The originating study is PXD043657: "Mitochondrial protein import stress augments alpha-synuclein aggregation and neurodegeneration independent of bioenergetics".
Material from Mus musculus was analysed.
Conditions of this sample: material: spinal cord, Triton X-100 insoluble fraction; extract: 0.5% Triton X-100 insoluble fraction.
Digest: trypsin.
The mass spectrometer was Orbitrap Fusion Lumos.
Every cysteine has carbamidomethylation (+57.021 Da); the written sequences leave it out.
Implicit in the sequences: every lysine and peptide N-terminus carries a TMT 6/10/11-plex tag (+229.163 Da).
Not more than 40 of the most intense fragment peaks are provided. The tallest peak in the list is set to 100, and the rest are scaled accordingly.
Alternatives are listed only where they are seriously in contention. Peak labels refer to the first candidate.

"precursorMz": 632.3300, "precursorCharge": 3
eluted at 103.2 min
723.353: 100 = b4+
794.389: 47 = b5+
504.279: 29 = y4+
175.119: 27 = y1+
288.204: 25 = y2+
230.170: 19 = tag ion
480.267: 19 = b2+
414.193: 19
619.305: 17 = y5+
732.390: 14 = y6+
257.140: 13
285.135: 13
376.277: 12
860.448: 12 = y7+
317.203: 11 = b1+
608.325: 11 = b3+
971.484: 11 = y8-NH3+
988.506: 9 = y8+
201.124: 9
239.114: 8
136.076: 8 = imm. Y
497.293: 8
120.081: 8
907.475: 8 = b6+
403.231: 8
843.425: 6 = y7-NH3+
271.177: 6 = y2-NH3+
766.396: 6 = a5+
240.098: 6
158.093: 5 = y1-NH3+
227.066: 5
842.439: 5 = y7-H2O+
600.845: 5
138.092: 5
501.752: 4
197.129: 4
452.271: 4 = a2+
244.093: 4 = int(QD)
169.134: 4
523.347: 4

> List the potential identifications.
SYQDAIQQLDSELR
ID confidence: 99%

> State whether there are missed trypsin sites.
No missed cleavages.